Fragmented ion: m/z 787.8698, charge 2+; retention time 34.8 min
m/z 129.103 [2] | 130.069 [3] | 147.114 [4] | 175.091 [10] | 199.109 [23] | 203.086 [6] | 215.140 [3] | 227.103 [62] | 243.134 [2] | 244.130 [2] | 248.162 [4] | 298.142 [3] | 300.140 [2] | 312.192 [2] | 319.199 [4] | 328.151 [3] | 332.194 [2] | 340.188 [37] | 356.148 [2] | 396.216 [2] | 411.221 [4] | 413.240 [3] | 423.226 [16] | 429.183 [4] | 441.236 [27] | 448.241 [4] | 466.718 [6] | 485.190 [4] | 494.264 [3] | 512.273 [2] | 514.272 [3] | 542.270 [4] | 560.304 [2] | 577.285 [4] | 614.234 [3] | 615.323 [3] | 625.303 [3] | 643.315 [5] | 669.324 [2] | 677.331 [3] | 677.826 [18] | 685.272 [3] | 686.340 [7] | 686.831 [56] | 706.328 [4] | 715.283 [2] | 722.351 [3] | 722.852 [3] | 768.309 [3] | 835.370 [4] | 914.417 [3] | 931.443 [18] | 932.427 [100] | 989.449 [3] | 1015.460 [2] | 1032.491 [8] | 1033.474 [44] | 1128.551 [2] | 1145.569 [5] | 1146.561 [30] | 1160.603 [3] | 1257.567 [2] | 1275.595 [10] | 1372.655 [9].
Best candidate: MAPELTPEEEQ[Deamidated]ATK
Estimated probability: 99%
PTMs: deamidation on Q11
Molecular formula: C66H107N15O27S
Matched intensity: 85%
Protein's organism: Homo sapiens
Peak identities: 129.103 -> y1-H2O; 147.114 -> y1; 175.091 -> a2; 199.109 -> internal TP; 203.086 -> b2; 215.140 -> internal LT; 227.103 -> internal PE; 243.134 -> internal EL; 248.162 -> y2; 298.142 -> internal APE; 300.140 -> b3; 312.192 -> internal LTP; 319.199 -> y3; 328.151 -> internal TPE; 340.188 -> internal PEL; 356.148 -> internal PEE; 429.183 -> b4; 441.236 -> internal PELT; 448.241 -> y4; 466.718 -> y8++; 485.190 -> internal PEEE; 514.272 -> a5; 542.270 -> b5; 577.285 -> y5; 614.234 -> internal PEEEQ[Deamidated]; 615.323 -> a6; 625.303 -> b6-H2O; 643.315 -> b6; 677.826 -> y12-H2O++; 685.272 -> internal PEEEQ[Deamidated]A; 686.831 -> y12++; 706.328 -> y6; 722.351 -> y13++; 722.852 -> y13++ iso1; 835.370 -> y7; 914.417 -> y8-H2O; 932.427 -> y8; 1015.460 -> y9-H2O; 1033.474 -> y9; 1128.551 -> y10-H2O; 1146.561 -> y10; 1275.595 -> y11; 1372.655 -> y12

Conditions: The sample under study is from Homo sapiens. Precursor fragmentation: HCD.